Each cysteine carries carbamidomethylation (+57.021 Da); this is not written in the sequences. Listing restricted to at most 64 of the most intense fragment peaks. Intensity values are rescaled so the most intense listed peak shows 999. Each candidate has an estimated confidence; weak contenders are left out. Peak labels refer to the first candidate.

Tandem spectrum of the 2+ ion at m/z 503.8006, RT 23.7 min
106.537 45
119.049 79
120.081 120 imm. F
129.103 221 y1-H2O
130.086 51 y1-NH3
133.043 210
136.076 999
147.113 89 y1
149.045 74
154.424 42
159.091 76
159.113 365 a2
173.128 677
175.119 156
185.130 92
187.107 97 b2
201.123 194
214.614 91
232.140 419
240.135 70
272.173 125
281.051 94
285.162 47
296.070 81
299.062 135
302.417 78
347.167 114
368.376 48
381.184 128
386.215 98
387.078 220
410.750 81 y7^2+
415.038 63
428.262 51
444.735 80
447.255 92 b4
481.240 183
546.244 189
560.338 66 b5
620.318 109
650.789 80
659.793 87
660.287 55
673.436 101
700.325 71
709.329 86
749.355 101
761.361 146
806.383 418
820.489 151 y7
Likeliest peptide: SVFLIKGDK
Confidence in the match: favoured, 75%
Neutral mass: 1005.587 Da

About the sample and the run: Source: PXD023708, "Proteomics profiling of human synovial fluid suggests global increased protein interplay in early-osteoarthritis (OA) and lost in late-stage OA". The sample derives from Homo sapiens. The sample: material: synovial fluid; clinical group: knee osteoarthritis. Digestion of the proteins employed trypsin. Acquired on Q Exactive HF-X with HCD.